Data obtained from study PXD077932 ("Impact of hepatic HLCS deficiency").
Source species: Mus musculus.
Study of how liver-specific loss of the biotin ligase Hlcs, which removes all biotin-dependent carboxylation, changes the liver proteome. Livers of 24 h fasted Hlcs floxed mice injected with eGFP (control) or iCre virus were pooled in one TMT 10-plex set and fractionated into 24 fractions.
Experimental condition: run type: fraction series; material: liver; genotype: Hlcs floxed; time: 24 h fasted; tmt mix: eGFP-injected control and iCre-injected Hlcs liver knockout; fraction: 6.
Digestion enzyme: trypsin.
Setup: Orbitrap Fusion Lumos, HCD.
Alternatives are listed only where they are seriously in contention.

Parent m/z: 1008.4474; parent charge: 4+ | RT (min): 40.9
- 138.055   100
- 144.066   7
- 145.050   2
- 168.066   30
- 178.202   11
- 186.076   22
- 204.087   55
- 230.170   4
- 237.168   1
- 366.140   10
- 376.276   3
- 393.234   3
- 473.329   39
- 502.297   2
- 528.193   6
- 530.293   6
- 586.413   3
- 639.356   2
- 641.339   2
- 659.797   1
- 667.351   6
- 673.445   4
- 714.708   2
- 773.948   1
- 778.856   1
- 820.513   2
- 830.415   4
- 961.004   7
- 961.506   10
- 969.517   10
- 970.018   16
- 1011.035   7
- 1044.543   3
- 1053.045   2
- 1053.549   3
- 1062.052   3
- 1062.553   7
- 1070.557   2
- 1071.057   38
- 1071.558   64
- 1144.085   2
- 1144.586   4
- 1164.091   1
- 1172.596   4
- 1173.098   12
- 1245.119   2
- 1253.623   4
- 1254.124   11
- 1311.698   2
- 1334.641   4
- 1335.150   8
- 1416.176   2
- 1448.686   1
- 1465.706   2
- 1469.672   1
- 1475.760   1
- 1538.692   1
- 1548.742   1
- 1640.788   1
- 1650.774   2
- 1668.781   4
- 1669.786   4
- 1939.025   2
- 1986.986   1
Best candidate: [TMT6plex]-YHHYSSN[Glycan:HexNAc4Hex7Fuc1]FSIPK[TMT6plex]
Probability correct: 90%
Modifications: a TMT 6/10/11-plex tag on the N-terminus, an N-glycan of composition HexNAc4Hex7Fuc1 on N7 and a TMT 6/10/11-plex tag on K12 | Monoisotopic mass: 4029.7653 Da | Precursor error: -1.2 ppm | Bond coverage: 9 of 11 | Measured neutral mass: 4029.760 Da
Peaks accounted for: oxonium HexNAc fragment 138.055, Y1^2+ isotope 1071.558, oxonium HexNAc 204.087, y(2) 473.329, Y1^2+ 1071.057, oxonium HexNAc-2H2O 168.066, oxonium HexNAc-H2O 186.076, Y0^2+ isotope 970.018, Y3^2+ isotope 1254.124, Y0^2+ 969.517, oxonium HexHexNAc 366.140, Y4^2+ isotope 1335.150, oxonium HexNAc fragment 144.066, b(3) 667.351, oxonium Hex2HexNAc 528.193, b(2) 530.293, Y2^2+ 1172.596, Y3^2+ 1253.623, b(4) 830.415, Y4^2+ 1334.641, whole tag 230.170, y(4) 673.445, b(1) 393.234, y(3) 586.413, y(1) 376.276, y(5) 820.513, a(2) 502.297, b(10) 1465.706, a(3) 639.356, Y1+Fuc^2+ 1144.085, y(2)^2+ 237.168, b(10)-NH3 1448.686